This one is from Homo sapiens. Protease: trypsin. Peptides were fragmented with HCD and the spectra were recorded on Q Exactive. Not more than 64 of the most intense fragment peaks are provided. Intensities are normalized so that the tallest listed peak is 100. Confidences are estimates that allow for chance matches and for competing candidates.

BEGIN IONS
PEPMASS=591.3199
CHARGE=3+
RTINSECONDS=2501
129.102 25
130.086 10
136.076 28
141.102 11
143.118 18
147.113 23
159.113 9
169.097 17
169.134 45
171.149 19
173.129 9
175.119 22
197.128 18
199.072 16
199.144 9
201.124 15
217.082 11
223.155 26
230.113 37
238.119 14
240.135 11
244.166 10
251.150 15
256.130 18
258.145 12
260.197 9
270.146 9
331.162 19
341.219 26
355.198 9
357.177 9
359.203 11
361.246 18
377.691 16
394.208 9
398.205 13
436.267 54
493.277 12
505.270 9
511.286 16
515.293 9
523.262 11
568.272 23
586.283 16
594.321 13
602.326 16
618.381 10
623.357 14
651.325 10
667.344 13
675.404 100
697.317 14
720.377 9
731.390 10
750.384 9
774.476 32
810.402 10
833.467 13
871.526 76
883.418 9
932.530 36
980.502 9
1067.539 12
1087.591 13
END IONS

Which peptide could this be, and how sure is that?
  TQTPASVSEPVGGTVTIK (very high, 99%)

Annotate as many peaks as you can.
  675.404 y7
  871.526 y9
  436.267 y9^2+
  230.113 b2
  774.476 y8
  129.102 y1-H2O
  147.113 y1
  568.272 b6-H2O
  331.162 b3
  256.130 int PAS
  361.246 y3
  511.286 int PVGGTV
  586.283 b6
  238.119 int PAS-H2O
  1087.591 y11
  398.205 int QTPA
  667.344 b7-H2O
  258.145 int ASV
  240.135 int ASV-H2O
  130.086 y1-NH3
  618.381 y6
  883.418 b9-H2O
  357.177 int TPAS
  260.197 y2
  355.198 int PASV
  270.146 int TPA

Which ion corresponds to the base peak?
The signal at m/z 675.404 is annotated y7: the last 7 residues (GGTVTIK), charge 1+.

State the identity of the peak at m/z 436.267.
That peak, m/z 436.267, is y9^2+: the last 9 residues (PVGGTVTIK), charge 2+.